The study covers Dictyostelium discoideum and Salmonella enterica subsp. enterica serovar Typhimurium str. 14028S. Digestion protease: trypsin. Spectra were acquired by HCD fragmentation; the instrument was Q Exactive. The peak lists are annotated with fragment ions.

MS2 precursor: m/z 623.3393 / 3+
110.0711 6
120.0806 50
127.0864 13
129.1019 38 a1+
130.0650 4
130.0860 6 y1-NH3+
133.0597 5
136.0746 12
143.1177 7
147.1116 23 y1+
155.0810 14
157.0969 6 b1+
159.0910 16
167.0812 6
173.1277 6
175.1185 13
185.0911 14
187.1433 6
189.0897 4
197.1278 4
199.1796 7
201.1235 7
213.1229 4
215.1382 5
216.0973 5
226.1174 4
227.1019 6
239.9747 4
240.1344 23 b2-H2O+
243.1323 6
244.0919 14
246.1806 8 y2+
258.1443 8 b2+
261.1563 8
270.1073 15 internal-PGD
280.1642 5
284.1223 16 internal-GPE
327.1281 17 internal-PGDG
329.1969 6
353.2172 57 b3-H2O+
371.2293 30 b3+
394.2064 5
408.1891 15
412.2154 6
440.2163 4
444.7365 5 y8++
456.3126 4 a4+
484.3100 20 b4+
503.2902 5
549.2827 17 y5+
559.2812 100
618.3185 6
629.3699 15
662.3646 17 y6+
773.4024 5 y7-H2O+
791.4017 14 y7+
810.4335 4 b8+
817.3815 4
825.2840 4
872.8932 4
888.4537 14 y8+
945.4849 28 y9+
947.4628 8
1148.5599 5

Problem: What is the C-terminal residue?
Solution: Residue: lysine (K).

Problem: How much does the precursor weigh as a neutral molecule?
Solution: (m/z − 1.00728) × 3 = 1866.996 Da.

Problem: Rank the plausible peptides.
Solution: [+57.0215]-VTLIPGDGIGPEISESVK (prob. 90%)

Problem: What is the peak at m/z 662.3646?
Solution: The ion y6+ accounts for m/z 662.3646: the last 6 residues (ISESVK), charge 1+.